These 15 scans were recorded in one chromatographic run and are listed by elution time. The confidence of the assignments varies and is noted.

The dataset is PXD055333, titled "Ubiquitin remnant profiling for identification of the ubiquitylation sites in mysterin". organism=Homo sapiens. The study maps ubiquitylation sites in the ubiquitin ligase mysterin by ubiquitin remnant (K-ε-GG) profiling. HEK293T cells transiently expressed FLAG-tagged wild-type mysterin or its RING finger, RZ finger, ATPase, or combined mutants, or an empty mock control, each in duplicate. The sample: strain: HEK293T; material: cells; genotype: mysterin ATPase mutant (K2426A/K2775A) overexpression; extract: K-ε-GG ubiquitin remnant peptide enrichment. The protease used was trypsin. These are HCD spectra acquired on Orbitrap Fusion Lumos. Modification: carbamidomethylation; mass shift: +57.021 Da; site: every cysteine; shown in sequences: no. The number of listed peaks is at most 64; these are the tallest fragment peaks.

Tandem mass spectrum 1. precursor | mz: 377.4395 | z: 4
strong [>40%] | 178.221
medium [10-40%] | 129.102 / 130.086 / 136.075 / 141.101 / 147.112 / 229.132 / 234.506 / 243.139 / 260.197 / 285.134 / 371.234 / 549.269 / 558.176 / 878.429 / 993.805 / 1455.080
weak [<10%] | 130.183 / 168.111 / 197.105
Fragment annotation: 129.10 y1-H2O, 130.09 y1-NH3, 147.11 y1, 260.20 y2, 285.13 b2, 371.23 y3-H2O, 549.27 y4, 878.43 y6
Likeliest peptide: FHTVSGSK[GG]CEIK (confidence 0.90)
PTMs: a diglycine remnant of ubiquitin on K8
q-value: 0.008
Taxon: Homo sapiens

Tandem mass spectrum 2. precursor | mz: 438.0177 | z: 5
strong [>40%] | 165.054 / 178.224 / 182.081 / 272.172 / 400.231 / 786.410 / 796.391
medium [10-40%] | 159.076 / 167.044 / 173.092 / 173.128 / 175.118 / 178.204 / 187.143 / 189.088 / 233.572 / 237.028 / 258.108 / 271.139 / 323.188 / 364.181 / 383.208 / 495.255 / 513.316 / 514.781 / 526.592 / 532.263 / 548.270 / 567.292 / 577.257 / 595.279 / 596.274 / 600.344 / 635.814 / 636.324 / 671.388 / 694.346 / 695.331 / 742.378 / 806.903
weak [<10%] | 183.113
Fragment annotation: 175.12 y1, 189.09 b2, 258.11 b3-H2O, 400.23 y2-NH3, 495.26 y12 3+, 567.29 y8 2+, 635.81 y9 2+, 742.38 y12 2+, 796.39 y5, 806.90 y13 2+
Likeliest peptide: TSSAQVEGGVHSLHSYEK[GG]R (confidence 0.90)
PTMs: a diglycine remnant of ubiquitin on K18
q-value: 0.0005
Taxon: Homo sapiens

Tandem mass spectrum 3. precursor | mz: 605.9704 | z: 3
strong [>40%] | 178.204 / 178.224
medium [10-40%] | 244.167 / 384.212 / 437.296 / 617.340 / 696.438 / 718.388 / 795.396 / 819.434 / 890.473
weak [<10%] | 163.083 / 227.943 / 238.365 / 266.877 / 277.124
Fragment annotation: 617.34 y6, 718.39 y7, 795.40 b7, 819.43 y8, 890.47 y9
Likeliest peptide: HMGGAK[GG]VMATTGGTNLR (confidence 0.90)
PTMs: a diglycine remnant of ubiquitin on K6
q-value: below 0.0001
Taxon: Homo sapiens

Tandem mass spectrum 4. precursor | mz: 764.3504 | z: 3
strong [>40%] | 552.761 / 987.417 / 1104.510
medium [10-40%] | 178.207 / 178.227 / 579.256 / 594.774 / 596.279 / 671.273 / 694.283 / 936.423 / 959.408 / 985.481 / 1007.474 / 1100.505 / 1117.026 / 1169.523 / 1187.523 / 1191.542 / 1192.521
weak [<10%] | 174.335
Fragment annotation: 552.76 y9 2+, 579.26 y5, 596.28 y10 2+, 671.27 b6, 694.28 y6, 936.42 y7, 987.42 b10, 1007.47 y8, 1100.51 b11, 1104.51 y9, 1169.52 b12-H2O, 1187.52 b12, 1191.54 y10
Likeliest peptide: SDPYHATSGALSPAK[GG]DCGSQK (confidence 0.90)
PTMs: a diglycine remnant of ubiquitin on K15
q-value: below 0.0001
Taxon: Homo sapiens

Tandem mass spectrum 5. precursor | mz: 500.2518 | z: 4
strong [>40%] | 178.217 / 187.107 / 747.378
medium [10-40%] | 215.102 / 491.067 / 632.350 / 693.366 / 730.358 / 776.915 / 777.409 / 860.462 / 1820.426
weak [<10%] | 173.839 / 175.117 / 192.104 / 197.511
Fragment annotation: 175.12 y1, 187.11 a2, 215.10 b2, 632.35 y4, 730.36 y5-NH3, 747.38 y5, 776.92 y13 2+, 860.46 y6
Likeliest peptide: DVACGANHTLVLDSQK[GG]R (confidence 0.90)
PTMs: a diglycine remnant of ubiquitin on K16
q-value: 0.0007
Taxon: Homo sapiens

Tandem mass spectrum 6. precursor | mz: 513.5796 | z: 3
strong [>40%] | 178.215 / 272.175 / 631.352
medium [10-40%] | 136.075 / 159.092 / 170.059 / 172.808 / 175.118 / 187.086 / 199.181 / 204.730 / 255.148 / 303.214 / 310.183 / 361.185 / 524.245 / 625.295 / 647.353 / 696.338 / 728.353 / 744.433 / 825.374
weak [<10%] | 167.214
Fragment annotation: 136.08 imm Y, 159.09 imm W, 175.12 y1, 272.18 a2, 361.19 y3, 524.25 y4, 625.30 y5, 696.34 y6, 825.37 y7
Likeliest peptide: WIGDK[GG]EATYGER (confidence 0.99)
PTMs: a diglycine remnant of ubiquitin on K5
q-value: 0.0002
Taxon: Homo sapiens

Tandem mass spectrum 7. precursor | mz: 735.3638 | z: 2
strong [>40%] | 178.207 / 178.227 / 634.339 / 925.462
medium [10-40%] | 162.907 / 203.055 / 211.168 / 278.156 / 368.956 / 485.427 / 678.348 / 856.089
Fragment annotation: 278.16 y2, 634.34 y5, 925.46 y7
Likeliest peptide: AGSSK[GG]YQWGIMK (confidence 0.90)
PTMs: a diglycine remnant of ubiquitin on K5
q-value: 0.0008
Taxon: Homo sapiens

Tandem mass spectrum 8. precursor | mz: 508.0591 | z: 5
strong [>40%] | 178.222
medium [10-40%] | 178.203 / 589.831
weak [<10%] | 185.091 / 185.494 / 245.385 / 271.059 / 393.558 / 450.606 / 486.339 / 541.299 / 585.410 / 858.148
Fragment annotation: 393.56 y10 3+, 486.34 y4, 541.30 y9 2+, 585.41 y5, 589.83 y10 2+
Likeliest peptide: MQSPHAK[GG]ESFTPTEEHVLVVR (confidence 0.60); or something else (confidence 0.40)

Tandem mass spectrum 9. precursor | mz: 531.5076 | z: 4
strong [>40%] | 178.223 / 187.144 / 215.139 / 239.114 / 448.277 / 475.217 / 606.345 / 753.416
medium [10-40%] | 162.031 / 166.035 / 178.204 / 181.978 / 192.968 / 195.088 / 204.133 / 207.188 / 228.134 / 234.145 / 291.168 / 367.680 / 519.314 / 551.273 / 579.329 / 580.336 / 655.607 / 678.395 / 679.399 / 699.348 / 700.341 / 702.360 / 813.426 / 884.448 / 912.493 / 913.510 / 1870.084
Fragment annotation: 187.14 a2, 215.14 b2, 234.15 y2, 448.28 y4, 519.31 y5, 606.35 y6, 753.42 y7, 884.45 y8
Likeliest peptide: LTPHEK[GG]QCMMFSATLSK (confidence 0.90)
PTMs: a diglycine remnant of ubiquitin on K6
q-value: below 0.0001
Taxon: Homo sapiens

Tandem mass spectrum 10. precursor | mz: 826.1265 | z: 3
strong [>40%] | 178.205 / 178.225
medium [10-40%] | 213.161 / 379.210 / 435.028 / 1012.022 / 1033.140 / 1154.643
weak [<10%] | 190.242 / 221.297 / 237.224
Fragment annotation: 213.16 b2, 1012.02 y19 2+
Likeliest peptide: IVLQGNQLAALTQAK[GG]NAQGQPAK (confidence 0.35); or IVLQGNQLAALTQAKNAQGQPAK[GG] (confidence 0.25); or something else (confidence 0.40)
Too few site-determining ions to place the modification firmly.

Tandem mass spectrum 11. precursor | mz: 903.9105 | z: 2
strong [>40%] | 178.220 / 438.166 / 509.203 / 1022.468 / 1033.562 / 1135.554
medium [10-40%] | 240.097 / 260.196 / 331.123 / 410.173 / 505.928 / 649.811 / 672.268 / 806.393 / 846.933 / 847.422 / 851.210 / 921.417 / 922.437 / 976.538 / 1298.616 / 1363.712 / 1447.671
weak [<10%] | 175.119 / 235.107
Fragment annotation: 175.12 y1, 235.11 YA internal, 410.17 a3, 438.17 b3, 509.20 b4, 649.81 y9 2+, 672.27 b5, 806.39 y5, 921.42 y6, 1022.47 y7, 1135.55 y8, 1298.62 y9
Likeliest peptide: [Gln->pyro-Glu]-QYYAYLTDTQCK[GG]R (confidence 0.99)
PTMs: cyclisation to pyroglutamate on the N-terminus and a diglycine remnant of ubiquitin on K12
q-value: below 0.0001
Taxon: Homo sapiens

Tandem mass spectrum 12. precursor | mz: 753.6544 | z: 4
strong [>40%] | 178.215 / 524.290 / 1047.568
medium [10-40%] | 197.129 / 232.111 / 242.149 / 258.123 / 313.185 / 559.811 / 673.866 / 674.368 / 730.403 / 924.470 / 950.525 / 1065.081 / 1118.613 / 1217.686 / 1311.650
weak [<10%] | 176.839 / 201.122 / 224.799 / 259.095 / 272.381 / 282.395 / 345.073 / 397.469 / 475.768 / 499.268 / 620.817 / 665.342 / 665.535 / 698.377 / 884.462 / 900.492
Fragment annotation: 201.12 LS internal, 242.15 b3, 258.12 AW internal, 259.10 EE internal, 313.19 b4, 475.77 y7 2+, 499.27 b5, 524.29 y8 2+, 559.81 y9 2+, 665.34 y11-NH3 2+, 673.87 y11 2+, 730.40 y12 2+, 884.46 b9, 900.49 y23 3+, 950.53 y7, 1047.57 y8, 1118.61 y9, 1217.69 y10
Likeliest peptide: AAVAWEAGKPLSIEEIEVAPPK[GG]AHEVR (confidence 0.90)
PTMs: a diglycine remnant of ubiquitin on K22
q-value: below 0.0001
Taxon: Homo sapiens

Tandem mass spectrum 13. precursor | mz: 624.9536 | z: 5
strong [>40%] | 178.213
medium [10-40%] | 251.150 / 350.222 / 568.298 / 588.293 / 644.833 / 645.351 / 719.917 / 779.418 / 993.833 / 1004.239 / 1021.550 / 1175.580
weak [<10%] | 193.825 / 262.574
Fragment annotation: 251.15 b2, 350.22 b3, 588.29 y10 2+, 644.83 y11 2+, 1175.58 y10
Likeliest peptide: IHVILAQK[GG]LQHINPLLPACLNKEESK (confidence 0.60); or something else (confidence 0.40)

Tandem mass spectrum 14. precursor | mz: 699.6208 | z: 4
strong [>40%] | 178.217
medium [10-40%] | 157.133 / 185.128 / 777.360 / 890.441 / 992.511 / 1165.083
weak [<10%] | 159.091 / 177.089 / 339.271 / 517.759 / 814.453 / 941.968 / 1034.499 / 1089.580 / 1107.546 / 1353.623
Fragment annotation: 157.13 a2, 159.09 imm W, 185.13 b2, 777.36 y6, 890.44 y7, 1107.55 y17 2+
Likeliest peptide: LAGIINFQRPK[GG]DPNNLLNDWSQK (confidence 0.60); or something else (confidence 0.40)

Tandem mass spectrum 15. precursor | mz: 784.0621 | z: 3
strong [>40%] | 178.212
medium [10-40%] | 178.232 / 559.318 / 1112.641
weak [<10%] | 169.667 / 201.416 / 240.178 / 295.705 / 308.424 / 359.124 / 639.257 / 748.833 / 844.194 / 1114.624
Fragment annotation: 559.32 y5, 1112.64 y9
Likeliest peptide: GLSCLVSYQDDPLTK[GG]GVDLR (confidence 0.60); or something else (confidence 0.40)